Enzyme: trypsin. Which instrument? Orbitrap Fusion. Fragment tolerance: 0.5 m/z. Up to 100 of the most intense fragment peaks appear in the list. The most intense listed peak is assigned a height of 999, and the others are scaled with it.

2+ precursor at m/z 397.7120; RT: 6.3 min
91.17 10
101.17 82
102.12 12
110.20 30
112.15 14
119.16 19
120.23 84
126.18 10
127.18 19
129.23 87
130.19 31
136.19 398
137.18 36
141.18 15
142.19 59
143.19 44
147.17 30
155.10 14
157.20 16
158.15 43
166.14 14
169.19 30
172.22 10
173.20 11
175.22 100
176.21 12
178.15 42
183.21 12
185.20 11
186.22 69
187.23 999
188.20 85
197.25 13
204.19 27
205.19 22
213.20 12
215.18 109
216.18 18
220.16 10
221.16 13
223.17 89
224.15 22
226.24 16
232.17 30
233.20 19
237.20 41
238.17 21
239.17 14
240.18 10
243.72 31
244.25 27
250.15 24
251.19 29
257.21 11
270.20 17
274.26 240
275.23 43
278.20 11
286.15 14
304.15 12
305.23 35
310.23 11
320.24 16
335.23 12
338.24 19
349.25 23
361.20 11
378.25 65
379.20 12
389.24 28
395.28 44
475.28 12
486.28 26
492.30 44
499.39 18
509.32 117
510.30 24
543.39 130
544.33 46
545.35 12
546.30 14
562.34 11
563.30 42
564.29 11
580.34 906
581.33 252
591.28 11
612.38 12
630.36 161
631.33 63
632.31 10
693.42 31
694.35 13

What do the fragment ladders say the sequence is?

For precursor m/z 397.7120 and charge 2+: neutral mass 793.409 Da.

The y-ion series, read from the C-terminus, with a start of 19.018 (water plus a proton):
y1 175.22: +156.20 = R
y2 232.17: +56.95 = G
y3 395.28: +163.11 = Y
y4 509.32: +114.04 = N
y5 580.34: +71.02 = A
y6 693.42: +113.08 = L/I
Going from the last y ion to the whole peptide (MH+): 101.00 = T

The matched peptide reads TIANYGR and has a calculated mass of 793.408 Da. Telling L from I takes more than these masses.

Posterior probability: 99%
Marked peaks: {"a2+": 187.23, "y5+": 580.34, "Y immonium": 136.19, "y5+ M+1": 581.33, "y4+": 509.32, "b2+": 215.18, "y1+": 175.22, "y3-NH3+": 378.25, "y3+": 395.28, "y4-NH3+": 492.30, "y1-NH3+": 158.15, "y6+": 693.42, "y2+": 232.17, "y4+ M+1": 510.30, "y6+ M+1": 694.35, "y3-NH3+ M+1": 379.20}